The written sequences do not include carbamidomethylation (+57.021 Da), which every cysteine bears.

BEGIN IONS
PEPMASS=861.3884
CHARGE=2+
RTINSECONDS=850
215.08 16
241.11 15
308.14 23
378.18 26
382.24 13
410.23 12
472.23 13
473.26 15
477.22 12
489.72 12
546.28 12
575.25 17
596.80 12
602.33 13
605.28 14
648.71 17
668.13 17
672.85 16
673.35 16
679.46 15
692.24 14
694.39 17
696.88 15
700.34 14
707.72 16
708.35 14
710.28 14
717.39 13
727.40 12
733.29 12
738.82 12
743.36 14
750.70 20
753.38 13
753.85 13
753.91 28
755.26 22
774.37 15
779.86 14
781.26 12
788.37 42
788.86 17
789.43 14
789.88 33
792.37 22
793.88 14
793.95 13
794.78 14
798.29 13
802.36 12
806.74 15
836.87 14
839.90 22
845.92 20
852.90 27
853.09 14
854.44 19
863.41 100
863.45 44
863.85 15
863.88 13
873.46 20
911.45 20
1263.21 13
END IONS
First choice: KWKSDEVDEQVACQ
Probability: 75%
Not ruled out: none of these [25%]
Identified fragments:
378.18,y3
477.22,y4
605.28,y5
774.37,b6
788.37,b13 2+ or y13-H2O 2+
873.46,b7

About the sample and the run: The specimen is from Homo sapiens. Sample details: material: neural retina; clinical group: healthy (no visual impairment). The enzyme used for digestion was chymotrypsin. Instrument = timsTOF Pro 2. Low-resolution MS/MS; allow 0.5 m/z on fragment masses.